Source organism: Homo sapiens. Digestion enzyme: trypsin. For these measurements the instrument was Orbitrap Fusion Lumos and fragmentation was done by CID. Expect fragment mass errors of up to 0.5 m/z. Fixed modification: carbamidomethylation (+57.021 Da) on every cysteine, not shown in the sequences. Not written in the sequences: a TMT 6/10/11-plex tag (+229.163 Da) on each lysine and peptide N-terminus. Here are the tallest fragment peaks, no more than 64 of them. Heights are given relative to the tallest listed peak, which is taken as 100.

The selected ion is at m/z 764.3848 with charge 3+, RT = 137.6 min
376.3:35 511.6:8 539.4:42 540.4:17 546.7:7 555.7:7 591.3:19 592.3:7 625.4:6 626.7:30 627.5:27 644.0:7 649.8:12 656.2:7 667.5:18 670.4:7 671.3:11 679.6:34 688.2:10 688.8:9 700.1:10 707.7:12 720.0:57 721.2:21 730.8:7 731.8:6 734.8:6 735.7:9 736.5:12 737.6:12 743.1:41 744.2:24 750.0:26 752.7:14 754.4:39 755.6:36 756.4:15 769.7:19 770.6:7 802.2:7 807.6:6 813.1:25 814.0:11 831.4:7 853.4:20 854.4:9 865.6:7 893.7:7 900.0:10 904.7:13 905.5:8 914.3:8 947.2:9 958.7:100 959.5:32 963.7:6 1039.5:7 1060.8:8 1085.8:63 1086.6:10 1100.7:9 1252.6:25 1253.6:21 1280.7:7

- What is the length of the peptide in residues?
  Its length is 16 residues.

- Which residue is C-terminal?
  Lysine, K.

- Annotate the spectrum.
  376.3: y1 +K
539.4: y2 +Y
667.5: y3 +Q
754.4: y4 +S
853.4: y5 +V
1039.5: y6 +W
743.1: y11 2+
807.6: b5
1252.6: b10
626.7: b10 2+
720.0: b11 2+ +W
813.1: b13 2+ +VS
958.7: b15 2+ +QY
736.5: y4-H2O
591.3: b9 2+ or y8 2+
540.4: y2 13C
854.4: y5 13C
1253.6: b10 13C

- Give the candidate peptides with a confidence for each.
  {"MDSMLSSEAAWVSQYK": "firm"}

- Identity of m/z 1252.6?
  The ion b10 accounts for m/z 1252.6: the first 10 residues (MDSMLSSEAA), charge 1+.

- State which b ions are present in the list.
  b5, b10, b11, b13 and b15.